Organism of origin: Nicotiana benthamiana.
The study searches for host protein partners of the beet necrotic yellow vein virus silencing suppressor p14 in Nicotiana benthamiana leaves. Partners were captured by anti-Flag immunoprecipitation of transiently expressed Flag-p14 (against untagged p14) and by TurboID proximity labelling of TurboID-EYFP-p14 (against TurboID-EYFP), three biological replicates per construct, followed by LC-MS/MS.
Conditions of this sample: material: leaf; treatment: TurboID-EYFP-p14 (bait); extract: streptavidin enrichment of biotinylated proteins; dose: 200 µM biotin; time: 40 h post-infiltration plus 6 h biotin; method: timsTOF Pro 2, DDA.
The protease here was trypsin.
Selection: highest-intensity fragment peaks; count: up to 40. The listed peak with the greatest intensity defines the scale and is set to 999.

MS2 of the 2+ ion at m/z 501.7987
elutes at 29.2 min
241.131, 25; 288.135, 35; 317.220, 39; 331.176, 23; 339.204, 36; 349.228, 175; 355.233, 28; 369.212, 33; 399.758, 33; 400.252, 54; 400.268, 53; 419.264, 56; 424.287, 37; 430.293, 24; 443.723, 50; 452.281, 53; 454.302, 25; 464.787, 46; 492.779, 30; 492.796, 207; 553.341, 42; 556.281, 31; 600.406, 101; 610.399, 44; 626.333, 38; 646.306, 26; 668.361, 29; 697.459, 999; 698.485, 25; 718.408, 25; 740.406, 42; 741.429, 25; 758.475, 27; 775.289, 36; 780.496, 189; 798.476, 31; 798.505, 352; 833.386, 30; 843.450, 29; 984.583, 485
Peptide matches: {"GFTPVALAVK": "90%"}
PTMs: none | Chemical formula: C48H79N11O12 | Calculated mass: 1001.5910 Da | Mass error: -8.1 ppm | Matched intensity: 60% | Bonds covered: 4 of 9 | Measured neutral mass: 1001.583 Da
Identified fragments:
m/z 288.135: b3-18
m/z 317.220: y3
m/z 349.228: y7^2+
m/z 355.233: int(VALA)
m/z 369.212: int(TPVA)
m/z 399.758: y8^2+
m/z 492.796: parent-18^2+
m/z 600.406: y6
m/z 697.459: y7
m/z 780.496: y8-18
m/z 798.505: y8